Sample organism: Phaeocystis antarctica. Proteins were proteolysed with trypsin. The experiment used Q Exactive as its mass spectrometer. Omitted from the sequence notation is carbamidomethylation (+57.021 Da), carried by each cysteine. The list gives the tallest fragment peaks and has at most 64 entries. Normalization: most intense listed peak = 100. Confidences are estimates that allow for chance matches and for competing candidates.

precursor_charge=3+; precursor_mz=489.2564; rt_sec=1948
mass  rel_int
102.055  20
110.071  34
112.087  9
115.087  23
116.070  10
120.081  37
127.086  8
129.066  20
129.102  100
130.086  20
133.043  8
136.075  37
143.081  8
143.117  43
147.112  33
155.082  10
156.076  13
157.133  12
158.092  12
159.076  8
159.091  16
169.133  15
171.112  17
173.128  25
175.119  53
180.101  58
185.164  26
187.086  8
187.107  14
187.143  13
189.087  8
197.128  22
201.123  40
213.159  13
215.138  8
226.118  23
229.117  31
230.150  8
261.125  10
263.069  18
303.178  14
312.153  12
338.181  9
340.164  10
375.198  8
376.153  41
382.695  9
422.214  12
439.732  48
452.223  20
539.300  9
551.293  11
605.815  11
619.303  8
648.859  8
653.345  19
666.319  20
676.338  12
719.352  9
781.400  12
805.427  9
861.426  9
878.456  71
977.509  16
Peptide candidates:
#1 IM(ox)DLVPQNVHQR - 0.99
Modifications: oxidation on M2
Calculated mass: 1464.7507 Da
Precursor error: -2.3 ppm
Explained intensity: 30%
Bonds covered: 8 of 11
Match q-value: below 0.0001
Protein match: fructose-bisphosphatase (PANT1444_LOCUS8396, A0A7S0HLS7)
Measured neutral mass: 1464.747 Da
Residues whose order the peaks leave open: I1-M2, L4-V5, V9-H10
Peaks accounted for:
y1	175.119
y2	303.178
y4	539.300
y5	653.345
y6	781.400
y7	878.456
y7 2+	439.732
b2	261.125
b3	376.153
y1-NH3	158.092
y6-NH3 2+	382.695
y7-NH3	861.426
b2-CH4SO	197.128
b3-CH4SO	312.153
Imm-H	110.071
Imm-R-NH3	112.087